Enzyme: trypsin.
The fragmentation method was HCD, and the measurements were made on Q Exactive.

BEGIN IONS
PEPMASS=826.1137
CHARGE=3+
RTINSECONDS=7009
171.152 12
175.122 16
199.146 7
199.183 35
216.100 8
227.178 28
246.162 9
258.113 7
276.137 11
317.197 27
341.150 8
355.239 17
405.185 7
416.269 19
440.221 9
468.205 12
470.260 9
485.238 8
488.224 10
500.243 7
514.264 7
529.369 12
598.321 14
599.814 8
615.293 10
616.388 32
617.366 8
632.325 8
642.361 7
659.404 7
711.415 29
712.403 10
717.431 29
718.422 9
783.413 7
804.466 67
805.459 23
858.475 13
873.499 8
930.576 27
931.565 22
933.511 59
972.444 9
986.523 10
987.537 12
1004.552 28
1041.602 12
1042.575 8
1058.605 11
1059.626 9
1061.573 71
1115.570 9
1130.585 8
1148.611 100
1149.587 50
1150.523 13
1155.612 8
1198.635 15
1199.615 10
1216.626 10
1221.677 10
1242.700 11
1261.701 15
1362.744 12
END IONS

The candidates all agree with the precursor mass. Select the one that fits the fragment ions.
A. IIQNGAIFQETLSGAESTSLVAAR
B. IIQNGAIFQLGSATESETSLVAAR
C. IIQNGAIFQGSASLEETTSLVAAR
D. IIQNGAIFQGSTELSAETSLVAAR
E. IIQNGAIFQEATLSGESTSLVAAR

A
How many b and y ions match? 13 for A, 9 for B, 8 for C, 9 for D and 10 for E.

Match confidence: 90%
Peak labels: y1 (175.122), a2 (199.183), int. SGA (216.100), b2 (227.178), y2 (246.162), int. QE (258.113), int. FQ (276.137), y3 (317.197), b3 (355.239), int. FQE (405.185), y4 (416.269), y6 (616.388), y7 (717.431), y8 (804.466), y9 (933.511), y10-NH3 (987.537), y10 (1004.552), y11 (1061.573), y12-H2O (1130.585), y12 (1148.611), b11-NH3 (1198.635), y13 (1261.701), y14 (1362.744)